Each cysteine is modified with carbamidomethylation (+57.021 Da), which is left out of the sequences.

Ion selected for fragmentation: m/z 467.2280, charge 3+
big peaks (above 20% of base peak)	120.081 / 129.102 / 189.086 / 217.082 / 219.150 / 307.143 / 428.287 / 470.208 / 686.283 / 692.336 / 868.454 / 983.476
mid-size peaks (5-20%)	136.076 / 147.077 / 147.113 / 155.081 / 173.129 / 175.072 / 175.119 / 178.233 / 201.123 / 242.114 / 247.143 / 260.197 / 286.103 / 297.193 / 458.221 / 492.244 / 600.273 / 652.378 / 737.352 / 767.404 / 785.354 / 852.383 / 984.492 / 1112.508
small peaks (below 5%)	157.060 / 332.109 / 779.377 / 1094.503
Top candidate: ISSEDTDSHPAKL
Confidence: very high, 99%
Alternatives: none in contention
PTMs: none
Calculated monoisotopic mass: 1398.6627 Da
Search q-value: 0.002
Protein match: PITH domain-containing protein GA19395 (LOC113501212, A0A7E5WCE9)
Precursor neutral mass: 1398.662 Da
Residues whose order the peaks leave open: I1-S2, S8-H9, P10-A11, K12-L13
Ions assigned:
mz,ion
173.129,a2
201.123,b2
260.197,y2
297.193,PAK internal
332.109,SED internal
428.287,y4
492.244,y9++
600.273,y11++
652.378,y6
767.404,y7
868.454,y8
983.476,y9
1094.503,y10-H2O
1112.508,y10

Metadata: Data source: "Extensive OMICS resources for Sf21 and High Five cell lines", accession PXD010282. Organisms in this study: Spodoptera frugiperda and Trichoplusia ni. Digestion enzyme: trypsin. These are deconvoluted peaks, so an ion of higher charge, the precursor included, can appear at its 1+ m/z.